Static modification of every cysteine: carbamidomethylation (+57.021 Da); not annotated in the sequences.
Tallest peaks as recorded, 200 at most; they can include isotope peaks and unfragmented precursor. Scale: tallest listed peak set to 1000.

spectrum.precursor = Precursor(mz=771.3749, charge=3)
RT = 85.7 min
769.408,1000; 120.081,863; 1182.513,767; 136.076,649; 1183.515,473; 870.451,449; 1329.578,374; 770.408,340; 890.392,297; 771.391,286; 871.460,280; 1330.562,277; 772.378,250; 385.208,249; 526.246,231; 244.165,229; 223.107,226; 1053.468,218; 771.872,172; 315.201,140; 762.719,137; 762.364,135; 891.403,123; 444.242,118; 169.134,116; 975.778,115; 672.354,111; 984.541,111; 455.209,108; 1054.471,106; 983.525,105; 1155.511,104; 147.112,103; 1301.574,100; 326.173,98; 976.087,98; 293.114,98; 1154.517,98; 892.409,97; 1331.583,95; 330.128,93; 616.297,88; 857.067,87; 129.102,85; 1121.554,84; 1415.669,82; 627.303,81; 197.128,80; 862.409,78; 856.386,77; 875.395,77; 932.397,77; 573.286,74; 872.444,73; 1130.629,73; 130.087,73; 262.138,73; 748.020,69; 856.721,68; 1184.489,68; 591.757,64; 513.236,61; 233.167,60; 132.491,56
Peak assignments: 120.081 = imm F; 129.102 = y1-H2O; 130.087 = y1-NH3; 136.076 = imm Y; 147.112 = y1; 169.134 = PV-CO internal; 197.128 = PV internal; 223.107 = a2; 244.165 = y2; 293.114 = EY internal; 315.201 = y3; 326.173 = PVE internal; 330.128 = AEE internal; 385.208 = y7++; 444.242 = y4; 455.209 = PVEE internal; 526.246 = PVEEA internal; 573.286 = y5; 591.757 = b10++; 672.354 = y6; 769.408 = y7; 770.408 = y7 isotope; 870.451 = y8; 871.460 = y8 isotope; 890.392 = b8; 891.403 = b8 isotope; 892.409 = b8 2nd isotope; 983.525 = y9; 1053.468 = b9; 1054.471 = b9 isotope; 1130.629 = y10; 1182.513 = b10; 1183.515 = b10 isotope; 1301.574 = a11; 1329.578 = b11
Putative IDs:
1. SYGPRAEEYEFLTPVEEAPK (99%)
Monoisotopic mass: 2311.1008 Da; Precursor mass error: +0.9 ppm; Intensity explained: 73%; Backbone bonds with an ion: 12 of 19; Neutral mass: 2311.103 Da

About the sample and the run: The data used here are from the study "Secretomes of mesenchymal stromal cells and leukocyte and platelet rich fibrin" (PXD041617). The sample derives from Homo sapiens. Sample details: material: L-PRF conditioned medium; extract: conditioned medium, 3 kDa ultrafiltration. The proteins were cleaved with trypsin. Peptides were fragmented with HCD and the spectra were recorded on LTQ Orbitrap Elite.